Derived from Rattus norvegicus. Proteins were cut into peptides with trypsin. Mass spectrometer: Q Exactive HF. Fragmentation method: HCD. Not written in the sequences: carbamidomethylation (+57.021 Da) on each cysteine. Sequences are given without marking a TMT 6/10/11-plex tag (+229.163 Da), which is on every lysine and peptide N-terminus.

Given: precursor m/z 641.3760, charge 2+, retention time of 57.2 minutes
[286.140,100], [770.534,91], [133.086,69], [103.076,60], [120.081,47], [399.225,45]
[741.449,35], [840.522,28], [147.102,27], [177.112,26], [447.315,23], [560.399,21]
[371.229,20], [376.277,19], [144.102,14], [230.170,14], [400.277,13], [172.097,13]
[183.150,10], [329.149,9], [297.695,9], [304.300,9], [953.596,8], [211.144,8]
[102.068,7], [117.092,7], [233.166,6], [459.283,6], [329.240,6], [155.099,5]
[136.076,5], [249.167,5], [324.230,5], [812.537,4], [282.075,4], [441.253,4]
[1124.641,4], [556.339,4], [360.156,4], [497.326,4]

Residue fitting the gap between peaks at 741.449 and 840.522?
The separation is 99.073, consistent with valine (V) at residue mass 99.068.

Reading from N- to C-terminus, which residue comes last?
Tyrosine [Y].

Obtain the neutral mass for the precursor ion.
That works out to 1280.737 Da: (m/z − 1.00728) × 2.

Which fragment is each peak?
329.149 [y2]; 329.240 [b1]; 400.277 [b2]; 497.326 [b3]; 741.449 [b5]; 840.522 [b6]; 953.596 [b7]; 120.081 [immonium F]; 136.076 [immonium Y]; 230.170 [tag ion]

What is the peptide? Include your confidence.
VAPPFVLFY - firm

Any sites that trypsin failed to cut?
No, none.

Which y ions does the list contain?
y2.

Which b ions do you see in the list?
b1, b2, b3, b5, b6 and b7.